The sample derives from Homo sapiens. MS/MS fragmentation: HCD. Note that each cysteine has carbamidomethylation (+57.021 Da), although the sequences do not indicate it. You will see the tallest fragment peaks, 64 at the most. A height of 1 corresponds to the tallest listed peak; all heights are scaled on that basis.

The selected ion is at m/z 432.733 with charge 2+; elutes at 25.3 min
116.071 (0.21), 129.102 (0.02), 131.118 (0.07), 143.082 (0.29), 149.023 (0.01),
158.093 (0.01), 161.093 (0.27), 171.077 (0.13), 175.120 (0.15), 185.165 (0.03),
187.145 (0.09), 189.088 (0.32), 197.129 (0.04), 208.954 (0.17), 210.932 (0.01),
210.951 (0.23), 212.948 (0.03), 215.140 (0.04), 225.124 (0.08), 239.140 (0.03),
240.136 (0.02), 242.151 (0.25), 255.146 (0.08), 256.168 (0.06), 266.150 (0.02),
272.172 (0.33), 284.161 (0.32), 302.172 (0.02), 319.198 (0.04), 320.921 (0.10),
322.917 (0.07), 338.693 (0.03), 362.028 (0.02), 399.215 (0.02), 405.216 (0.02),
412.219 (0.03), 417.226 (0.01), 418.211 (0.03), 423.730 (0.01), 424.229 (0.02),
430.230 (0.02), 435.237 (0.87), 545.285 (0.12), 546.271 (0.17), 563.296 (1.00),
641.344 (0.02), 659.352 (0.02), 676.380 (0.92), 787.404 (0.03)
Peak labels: y1+ +R (175.120); y2+ +P (272.172); y3+ +Y (435.237); y4+ +Q (563.296); y5+ +L (676.380); y5++ (338.693); b2+ +ST (189.088); b3+ +L (302.172); b4+ +Q (430.230); y1-NH3+ (158.093); y2-NH3+ (255.146); y3-H2O+ (417.226); y3-NH3+ (418.211); y4-H2O+ (545.285); y4-NH3+ (546.271); y5-NH3+ (659.352); b2-H2O+ (171.077); b3-H2O+ (284.161); b4-H2O+ (412.219); a2+ (161.093); prec-H2O++ (423.730); TL-CO internal (187.145); TL-H2O internal (197.129); TL internal (215.140); LQ internal (242.151); LQY internal (405.216)
Top candidate: STLQYPR
ID confidence: high
Matched intensity: 77%; Cleavages seen: 5 of 6; Protein match: Disabled homolog 2-interacting protein (DAB2IP, Q5VWQ8); Position in protein: 941-947; Taxon: Homo sapiens; Measured neutral mass: 863.451 Da; Order not shown by the fragments: S1-T2